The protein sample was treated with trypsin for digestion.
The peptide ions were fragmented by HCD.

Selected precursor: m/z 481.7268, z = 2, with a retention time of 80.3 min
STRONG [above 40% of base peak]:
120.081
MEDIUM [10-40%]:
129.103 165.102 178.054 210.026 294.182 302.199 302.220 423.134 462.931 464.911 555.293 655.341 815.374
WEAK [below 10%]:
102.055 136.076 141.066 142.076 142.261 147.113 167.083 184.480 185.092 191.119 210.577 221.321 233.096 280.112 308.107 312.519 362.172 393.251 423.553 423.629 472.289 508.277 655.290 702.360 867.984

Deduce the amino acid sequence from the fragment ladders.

The precursor is at m/z 481.7268, its charge is 2+, and its neutral mass is 961.439 Da.

With water plus a proton (19.018) as the starting point, the y ladder from the C-terminus reads:
y1 147.113: +128.095 = K
y2 294.182: +147.069 = F
y3 393.251: +99.069 = V
y4 508.277: +115.026 = D
y5 655.341: +147.064 = F
y6 815.374: +160.033 = C(+57.02)
Between the last y ion and the whole peptide (MH+): 147.07 = F

For the matched peptide, FC[Carbamidomethyl]FDVFK, the calculated mass is 961.437 Da.

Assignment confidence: 0.99
Identified fragments:
120.081  imm(F)
129.103  y(1)-18
147.113  y(1)
280.112  a(2)
294.182  y(2)
308.107  b(2)
362.172  int. FDV
393.251  y(3)
423.134  int. C[Carbamidomethyl]FD
508.277  y(4)
655.341  y(5)
815.374  y(6)